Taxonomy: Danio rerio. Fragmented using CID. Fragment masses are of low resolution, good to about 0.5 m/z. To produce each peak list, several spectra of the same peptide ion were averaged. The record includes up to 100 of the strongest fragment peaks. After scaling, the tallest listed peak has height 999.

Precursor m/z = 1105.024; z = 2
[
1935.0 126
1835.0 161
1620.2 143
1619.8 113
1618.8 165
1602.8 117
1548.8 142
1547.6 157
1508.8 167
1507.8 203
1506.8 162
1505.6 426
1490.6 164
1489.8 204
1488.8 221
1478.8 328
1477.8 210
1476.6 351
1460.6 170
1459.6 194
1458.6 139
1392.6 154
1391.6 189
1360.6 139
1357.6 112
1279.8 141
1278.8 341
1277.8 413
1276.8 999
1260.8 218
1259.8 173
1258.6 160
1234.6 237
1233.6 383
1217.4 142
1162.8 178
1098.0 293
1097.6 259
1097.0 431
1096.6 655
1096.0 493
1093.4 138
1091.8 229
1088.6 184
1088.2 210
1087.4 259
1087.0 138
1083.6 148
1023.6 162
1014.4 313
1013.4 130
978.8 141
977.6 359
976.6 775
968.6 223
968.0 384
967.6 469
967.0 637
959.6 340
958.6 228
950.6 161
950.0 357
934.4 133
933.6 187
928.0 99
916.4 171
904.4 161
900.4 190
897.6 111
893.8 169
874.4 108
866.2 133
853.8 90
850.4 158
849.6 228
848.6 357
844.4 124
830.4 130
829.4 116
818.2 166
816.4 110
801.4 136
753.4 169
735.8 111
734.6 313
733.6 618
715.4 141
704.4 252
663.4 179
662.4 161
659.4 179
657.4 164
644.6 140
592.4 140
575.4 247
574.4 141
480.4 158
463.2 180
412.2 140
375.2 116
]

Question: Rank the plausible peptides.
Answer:
- FEWQINDNADKDASSLVEK, probability 99%

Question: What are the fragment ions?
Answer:
375.2 → y3
463.2 → b3
574.4 → b4-NH3
575.4 → y5
662.4 → y6
704.4 → b5
715.4 → y7-H2O
733.6 → y7
734.6 → y7 iso1
753.4 → y14 2+
801.4 → b6-NH3
830.4 → y8-H2O
848.6 → y8
849.6 → y8 iso1
916.4 → b7-NH3
933.6 → b7
934.4 → b7 iso1
967.0 → y17 2+
976.6 → y9
977.6 → y9 iso1
1091.8 → y10
1096.0 → parent-H2O 2+
1162.8 → y11
1233.6 → b10
1234.6 → b10 iso1
1276.8 → y12
1277.8 → y12 iso1
1391.6 → y13
1392.6 → y13 iso1
1458.6 → b12-H2O
1459.6 → b12-NH3
1460.6 → b12-NH3 iso1
1476.6 → b12
1488.8 → y14-NH3
1489.8 → y14-NH3 iso1
1505.6 → y14
1547.6 → b13
1618.8 → y15
1619.8 → y15 iso1
1835.0 → b16

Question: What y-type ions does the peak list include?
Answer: y3, y5, y6, y7, y8, y9, y10, y11, y12, y13, y14, y15 and y17.